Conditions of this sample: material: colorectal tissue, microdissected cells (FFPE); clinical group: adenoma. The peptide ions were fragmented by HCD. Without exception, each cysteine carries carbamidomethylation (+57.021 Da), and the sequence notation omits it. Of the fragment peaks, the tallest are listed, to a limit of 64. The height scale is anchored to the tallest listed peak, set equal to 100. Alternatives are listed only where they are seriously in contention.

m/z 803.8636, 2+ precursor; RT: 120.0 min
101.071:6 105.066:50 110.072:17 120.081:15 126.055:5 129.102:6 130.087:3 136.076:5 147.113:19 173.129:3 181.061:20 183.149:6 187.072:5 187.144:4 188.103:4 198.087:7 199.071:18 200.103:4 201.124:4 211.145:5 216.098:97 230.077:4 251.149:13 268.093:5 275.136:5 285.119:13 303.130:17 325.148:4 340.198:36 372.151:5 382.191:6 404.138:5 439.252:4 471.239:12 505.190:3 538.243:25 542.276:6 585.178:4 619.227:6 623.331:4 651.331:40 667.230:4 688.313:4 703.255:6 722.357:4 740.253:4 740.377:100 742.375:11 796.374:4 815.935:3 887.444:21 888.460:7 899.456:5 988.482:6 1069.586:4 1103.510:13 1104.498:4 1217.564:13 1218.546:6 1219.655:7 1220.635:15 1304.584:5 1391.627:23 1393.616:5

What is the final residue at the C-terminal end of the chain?
A, alanine.

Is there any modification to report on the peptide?
No.

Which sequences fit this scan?
1. SQSSNDTFPTAMHIA - 0.99

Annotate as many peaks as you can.
340.198 is y3, 471.239 is y4, 542.276 is y5, 740.377 is y7, 887.444 is y8, 1103.510 is y10, 1217.564 is y11, 1304.584 is y12, 1391.627 is y13, 216.098 is b2, 303.130 is b3, 619.227 is b6, 198.087 is b2-18, 199.071 is b2-17, 285.119 is b3-18, 372.151 is b4-18, 703.255 is b7-17, 188.103 is a2, 275.136 is a3, 230.077 is ND internal, 251.149 is HI internal, 382.191 is MHI internal, 404.138 is SSND internal, 538.243 is PTAMH internal, 651.331 is PTAMHI internal, 101.071 is immonium Q, 110.072 is immonium H, 120.081 is immonium F